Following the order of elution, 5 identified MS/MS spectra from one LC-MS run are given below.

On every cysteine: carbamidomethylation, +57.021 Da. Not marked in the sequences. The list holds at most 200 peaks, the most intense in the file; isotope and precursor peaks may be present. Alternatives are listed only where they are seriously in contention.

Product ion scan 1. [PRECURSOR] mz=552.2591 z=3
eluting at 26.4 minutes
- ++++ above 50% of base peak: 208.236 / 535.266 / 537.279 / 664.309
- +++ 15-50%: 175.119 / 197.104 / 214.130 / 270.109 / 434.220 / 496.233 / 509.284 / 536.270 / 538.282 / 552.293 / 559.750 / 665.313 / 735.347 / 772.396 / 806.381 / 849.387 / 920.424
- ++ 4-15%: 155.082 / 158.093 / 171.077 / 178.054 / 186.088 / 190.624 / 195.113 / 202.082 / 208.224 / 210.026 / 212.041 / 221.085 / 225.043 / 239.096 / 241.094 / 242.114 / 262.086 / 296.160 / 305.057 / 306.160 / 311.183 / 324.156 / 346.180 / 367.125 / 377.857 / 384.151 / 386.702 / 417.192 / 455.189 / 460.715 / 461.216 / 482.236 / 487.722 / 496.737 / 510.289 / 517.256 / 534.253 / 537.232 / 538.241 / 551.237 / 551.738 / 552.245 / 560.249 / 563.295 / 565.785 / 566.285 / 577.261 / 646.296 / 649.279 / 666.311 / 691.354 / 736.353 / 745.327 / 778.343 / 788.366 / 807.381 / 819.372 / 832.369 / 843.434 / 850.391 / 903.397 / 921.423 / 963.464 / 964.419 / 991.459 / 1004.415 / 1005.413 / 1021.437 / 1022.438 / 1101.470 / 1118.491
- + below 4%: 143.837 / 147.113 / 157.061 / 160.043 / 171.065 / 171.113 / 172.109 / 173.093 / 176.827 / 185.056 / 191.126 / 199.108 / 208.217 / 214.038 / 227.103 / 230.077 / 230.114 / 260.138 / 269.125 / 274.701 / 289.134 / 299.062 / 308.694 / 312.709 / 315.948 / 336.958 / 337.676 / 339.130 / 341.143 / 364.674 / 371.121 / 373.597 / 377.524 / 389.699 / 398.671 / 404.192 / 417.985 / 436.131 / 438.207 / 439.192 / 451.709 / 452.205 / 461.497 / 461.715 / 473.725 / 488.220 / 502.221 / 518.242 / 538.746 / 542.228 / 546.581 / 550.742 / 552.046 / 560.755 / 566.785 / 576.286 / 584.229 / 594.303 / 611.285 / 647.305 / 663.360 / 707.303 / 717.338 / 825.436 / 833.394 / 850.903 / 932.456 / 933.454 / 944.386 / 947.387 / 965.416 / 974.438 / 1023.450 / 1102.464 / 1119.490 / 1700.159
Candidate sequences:
* GRPPEPGDNAETQMR	0.99
Peak identities: 175.12 (y1), 306.16 (y2), 434.22 (y3), 535.27 (y4), 664.31 (y5), 735.35 (y6), 849.39 (y7), 964.42 (y8), 1021.44 (y9), 1118.49 (y10), 559.75 (y10²⁺), 214.13 (b2), 311.18 (b3), 537.28 (b5), 691.35 (b7), 346.18 (b7²⁺), 806.38 (b8), 920.42 (b9), 460.72 (b9²⁺), 991.46 (b10), 496.23 (b10²⁺), 611.29 (b12²⁺), 158.09 (y1-NH3), 289.13 (y2-NH3), 417.19 (y3-NH3), 517.26 (y4-H2O), 518.24 (y4-NH3), 646.30 (y5-H2O), 717.34 (y6-H2O), 832.37 (y7-NH3), 947.39 (y8-NH3), 1004.42 (y9-NH3), 502.22 (y9-H2O²⁺), 1101.47 (y10-NH3), 197.10 (b2-NH3), 260.14 (b5-H2O²⁺), 788.37 (b8-H2O), 903.40 (b9-NH3), 451.71 (b9-H2O²⁺), 452.21 (b9-NH3²⁺), 974.44 (b10-NH3), 487.72 (b10-NH3²⁺), 509.28 (a5), 663.36 (a7), 963.46 (a10), 546.58 (prec-NH3³⁺), 155.08 (internal PG), 186.09 (internal NA), 195.11 (internal PP), 199.11 (internal PE-CO), 202.08 (internal DN-CO), 227.10 (internal PE), 230.08 (internal DN), 230.11 (internal TQ), 270.11 (internal PGD), 324.16 (internal PPE), 384.15 (internal PGDN), 455.19 (internal PGDNA), 584.23 (internal PGDNAE), 461.22 (b9²⁺ isotope), 461.72 (b9²⁺ 2nd isotope), 488.22 (b10-NH3²⁺ isotope), 496.74 (b10²⁺ isotope), 510.29 (a5 isotope), 536.27 (y4 isotope), 538.28 (b5 isotope), 560.25 (y10²⁺ isotope), 560.76 (y10²⁺ 2nd isotope), 647.31 (y5-H2O isotope), 665.31 (y5 isotope), 666.31 (y5 2nd isotope), 736.35 (y6 isotope), 807.38 (b8 isotope), 850.39 (y7 isotope), 921.42 (b9 isotope), 965.42 (y8 isotope), 1005.41 (y9-NH3 isotope), 1022.44 (y9 isotope), 1023.45 (y9 2nd isotope), 1102.46 (y10-NH3 isotope), 1119.49 (y10 isotope)

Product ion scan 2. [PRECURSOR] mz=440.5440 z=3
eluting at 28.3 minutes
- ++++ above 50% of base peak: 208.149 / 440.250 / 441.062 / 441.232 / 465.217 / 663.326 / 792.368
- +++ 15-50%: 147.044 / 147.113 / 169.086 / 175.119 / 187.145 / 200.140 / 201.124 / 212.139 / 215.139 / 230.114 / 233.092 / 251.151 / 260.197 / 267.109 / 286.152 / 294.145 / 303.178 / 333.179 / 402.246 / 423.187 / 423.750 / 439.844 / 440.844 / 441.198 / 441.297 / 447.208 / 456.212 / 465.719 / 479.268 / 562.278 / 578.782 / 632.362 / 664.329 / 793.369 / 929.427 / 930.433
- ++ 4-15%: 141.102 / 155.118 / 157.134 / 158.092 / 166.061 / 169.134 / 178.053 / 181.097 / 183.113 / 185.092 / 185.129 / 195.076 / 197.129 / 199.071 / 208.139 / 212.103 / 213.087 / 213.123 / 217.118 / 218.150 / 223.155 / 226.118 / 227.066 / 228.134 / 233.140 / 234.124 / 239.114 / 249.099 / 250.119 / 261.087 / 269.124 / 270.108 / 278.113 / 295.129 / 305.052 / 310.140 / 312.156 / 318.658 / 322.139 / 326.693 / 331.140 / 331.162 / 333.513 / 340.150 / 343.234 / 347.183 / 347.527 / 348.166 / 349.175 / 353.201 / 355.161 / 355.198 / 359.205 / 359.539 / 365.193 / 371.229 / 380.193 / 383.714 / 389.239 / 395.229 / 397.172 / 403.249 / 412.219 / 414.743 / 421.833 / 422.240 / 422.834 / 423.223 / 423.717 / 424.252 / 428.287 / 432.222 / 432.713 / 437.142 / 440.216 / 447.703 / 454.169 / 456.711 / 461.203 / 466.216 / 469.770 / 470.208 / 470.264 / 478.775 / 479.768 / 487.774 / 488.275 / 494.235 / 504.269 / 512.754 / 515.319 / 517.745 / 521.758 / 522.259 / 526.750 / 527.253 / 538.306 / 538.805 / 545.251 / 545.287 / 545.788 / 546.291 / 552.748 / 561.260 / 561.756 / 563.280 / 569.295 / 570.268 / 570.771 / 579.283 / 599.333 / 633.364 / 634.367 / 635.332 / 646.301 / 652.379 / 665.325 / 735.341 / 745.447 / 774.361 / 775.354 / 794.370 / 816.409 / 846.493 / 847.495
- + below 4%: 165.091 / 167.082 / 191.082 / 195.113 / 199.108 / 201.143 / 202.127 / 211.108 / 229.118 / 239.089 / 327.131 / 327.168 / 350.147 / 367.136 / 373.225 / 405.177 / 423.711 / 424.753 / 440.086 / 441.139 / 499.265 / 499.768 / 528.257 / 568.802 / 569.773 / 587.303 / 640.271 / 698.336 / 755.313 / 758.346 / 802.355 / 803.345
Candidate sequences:
* YNIHETCVQR	0.99
Peak identities: 175.12 (y1), 303.18 (y2), 402.25 (y3), 562.28 (y4), 663.33 (y5), 792.37 (y6), 929.43 (y7), 465.22 (y7²⁺), 521.76 (y8²⁺), 578.78 (y9²⁺), 278.11 (b2), 758.35 (b6), 158.09 (y1-NH3), 286.15 (y2-NH3), 545.25 (y4-NH3), 646.30 (y5-NH3), 774.36 (y6-H2O), 456.21 (y7-H2O²⁺), 512.75 (y8-H2O²⁺), 569.77 (y9-H2O²⁺), 570.27 (y9-NH3²⁺), 261.09 (b2-NH3), 640.27 (b5-NH3), 250.12 (a2), 365.19 (internal NIH), 380.19 (internal IHE), 494.24 (internal NIHE), 403.25 (y3 isotope), 456.71 (y7-H2O²⁺ isotope), 465.72 (y7²⁺ isotope), 466.22 (y7²⁺ 2nd isotope), 522.26 (y8²⁺ isotope), 563.28 (y4 isotope), 570.77 (y9-NH3²⁺ isotope), 579.28 (y9²⁺ isotope), 664.33 (y5 isotope), 793.37 (y6 isotope), 794.37 (y6 2nd isotope), 930.43 (y7 isotope)

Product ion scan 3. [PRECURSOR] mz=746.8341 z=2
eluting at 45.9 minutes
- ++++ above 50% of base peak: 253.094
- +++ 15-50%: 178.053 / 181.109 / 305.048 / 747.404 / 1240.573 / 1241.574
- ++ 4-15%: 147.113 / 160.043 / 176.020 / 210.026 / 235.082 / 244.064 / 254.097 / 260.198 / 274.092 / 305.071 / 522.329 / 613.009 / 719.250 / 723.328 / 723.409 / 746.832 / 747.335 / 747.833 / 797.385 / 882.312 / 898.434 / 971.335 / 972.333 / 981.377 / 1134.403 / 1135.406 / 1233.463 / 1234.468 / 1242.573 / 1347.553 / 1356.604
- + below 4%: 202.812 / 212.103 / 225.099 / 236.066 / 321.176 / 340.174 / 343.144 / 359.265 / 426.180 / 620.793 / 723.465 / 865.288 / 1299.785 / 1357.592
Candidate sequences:
* HDPNMTCDYVIK	0.99
Peak identities: 147.11 (y1), 260.20 (y2), 359.27 (y3), 522.33 (y4), 797.39 (y6), 898.43 (y7), 1240.57 (y10), 620.79 (y10²⁺), 253.09 (b2), 971.34 (b8), 1134.40 (b9), 1233.46 (b10), 235.08 (b2-H2O), 225.10 (a2), 746.83 (prec²⁺), 212.10 (internal PN), 343.14 (internal PNM), 719.25 (internal PNMTCD), 254.10 (b2 isotope), 747.34 (prec²⁺ isotope), 747.83 (prec²⁺ 2nd isotope), 972.33 (b8 isotope), 1135.41 (b9 isotope), 1234.47 (b10 isotope), 1241.57 (y10 isotope), 1242.57 (y10 2nd isotope)

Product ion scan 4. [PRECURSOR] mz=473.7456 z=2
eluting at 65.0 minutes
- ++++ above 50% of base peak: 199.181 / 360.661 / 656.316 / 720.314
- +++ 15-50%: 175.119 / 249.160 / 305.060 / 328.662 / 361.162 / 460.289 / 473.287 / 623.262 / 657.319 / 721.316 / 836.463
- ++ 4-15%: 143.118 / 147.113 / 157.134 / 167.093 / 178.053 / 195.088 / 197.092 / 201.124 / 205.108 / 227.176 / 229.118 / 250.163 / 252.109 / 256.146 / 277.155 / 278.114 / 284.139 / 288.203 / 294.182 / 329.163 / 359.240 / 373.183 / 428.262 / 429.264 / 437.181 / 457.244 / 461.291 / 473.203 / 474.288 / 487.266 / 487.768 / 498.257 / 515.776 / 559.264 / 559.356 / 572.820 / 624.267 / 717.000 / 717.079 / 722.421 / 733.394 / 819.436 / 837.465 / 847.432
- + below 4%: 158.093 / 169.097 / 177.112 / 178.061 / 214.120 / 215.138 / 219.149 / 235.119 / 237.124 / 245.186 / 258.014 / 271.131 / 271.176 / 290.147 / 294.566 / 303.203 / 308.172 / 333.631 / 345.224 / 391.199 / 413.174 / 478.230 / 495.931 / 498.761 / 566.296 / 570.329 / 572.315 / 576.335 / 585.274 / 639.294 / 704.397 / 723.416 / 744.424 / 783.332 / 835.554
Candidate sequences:
* LLPWM[Oxidation]DR	0.95
Peak identities: 175.12 (y1), 290.15 (y2), 437.18 (y3), 623.26 (y4), 720.31 (y5), 360.66 (y5²⁺), 227.18 (b2), 158.09 (y1-NH3), 373.18 (y3-CH4SO), 559.26 (y4-CH4SO), 656.32 (y5-CH4SO), 328.66 (y5-CH4SO²⁺), 199.18 (a2), 329.16 (y5-CH4SO²⁺ isotope), 361.16 (y5²⁺ isotope), 624.27 (y4 isotope), 657.32 (y5-CH4SO isotope), 721.32 (y5 isotope)
Another precursor seems to contribute: LYLGHNYVTAIR [z=3] - 277.16 (b2), 288.20 (y2), 359.24 (y3), 460.29 (y4), 559.36 (y5), 722.42 (y6), 836.46 (y7)

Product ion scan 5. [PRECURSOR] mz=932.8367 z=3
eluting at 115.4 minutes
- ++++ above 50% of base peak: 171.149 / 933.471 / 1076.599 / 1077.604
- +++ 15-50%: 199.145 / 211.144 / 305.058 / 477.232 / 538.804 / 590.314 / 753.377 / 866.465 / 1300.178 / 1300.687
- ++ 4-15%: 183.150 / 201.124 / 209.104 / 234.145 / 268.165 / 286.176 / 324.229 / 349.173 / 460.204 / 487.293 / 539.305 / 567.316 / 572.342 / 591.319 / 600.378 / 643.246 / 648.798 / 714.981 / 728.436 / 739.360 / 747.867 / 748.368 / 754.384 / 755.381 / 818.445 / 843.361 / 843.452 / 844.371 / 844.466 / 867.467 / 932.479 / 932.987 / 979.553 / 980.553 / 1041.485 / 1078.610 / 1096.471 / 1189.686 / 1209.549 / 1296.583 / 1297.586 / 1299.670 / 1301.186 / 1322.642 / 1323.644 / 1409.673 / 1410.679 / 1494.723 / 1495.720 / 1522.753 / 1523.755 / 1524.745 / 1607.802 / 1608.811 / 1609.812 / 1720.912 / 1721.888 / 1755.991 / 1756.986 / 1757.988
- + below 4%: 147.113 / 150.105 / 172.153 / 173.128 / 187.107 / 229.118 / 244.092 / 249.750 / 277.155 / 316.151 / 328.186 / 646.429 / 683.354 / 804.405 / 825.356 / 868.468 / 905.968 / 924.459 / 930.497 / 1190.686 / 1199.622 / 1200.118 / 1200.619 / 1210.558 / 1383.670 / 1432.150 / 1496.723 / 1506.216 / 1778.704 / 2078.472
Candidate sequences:
* VVSLDENFHPLNELIPLLYIQDSK	0.99
Peak identities: 147.11 (y1), 234.15 (y2), 349.17 (y3), 477.23 (y4), 590.31 (y5), 753.38 (y6), 866.47 (y7), 979.55 (y8), 1076.60 (y9), 538.80 (y9²⁺), 1189.69 (y10), 1755.99 (y15), 1199.62 (y20²⁺), 1299.67 (y22²⁺), 199.15 (b2), 286.18 (b3), 1494.72 (b13), 747.87 (b13²⁺), 1607.80 (b14), 804.41 (b14²⁺), 460.20 (y4-NH3), 268.17 (b3-H2O), 739.36 (b7-H2O), 171.15 (a2), 173.13 (internal SL-CO), 183.15 (internal PL-CO), 187.11 (internal VS), 201.12 (internal SL), 211.14 (internal PL), 229.12 (internal LD), 244.09 (internal EN), 277.16 (internal LY), 316.15 (internal SLD), 324.23 (internal LIP), 487.29 (internal PLLY), 567.32 (internal PLNEL), 600.38 (internal PLLYI), 728.44 (internal PLLYIQ), 172.15 (a2 isotope), 539.31 (y9²⁺ isotope), 591.32 (y5 isotope), 748.37 (b13²⁺ isotope), 754.38 (y6 isotope), 867.47 (y7 isotope), 868.47 (y7 2nd isotope), 980.55 (y8 isotope), 1077.60 (y9 isotope), 1078.61 (y9 2nd isotope), 1190.69 (y10 isotope), 1200.12 (y20²⁺ isotope), 1200.62 (y20²⁺ 2nd isotope), 1300.18 (y22²⁺ isotope), 1300.69 (y22²⁺ 2nd isotope), 1301.19 (y22²⁺ 3rd isotope), 1495.72 (b13 isotope), 1496.72 (b13 2nd isotope), 1608.81 (b14 isotope), 1609.81 (b14 2nd isotope), 1756.99 (y15 isotope), 1757.99 (y15 2nd isotope)

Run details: The origin of the sample is Mus musculus. Recorded for this sample: material: cerebrospinal fluid. enzyme=trypsin. Instrument: Q Exactive HF (fragmentation by HCD).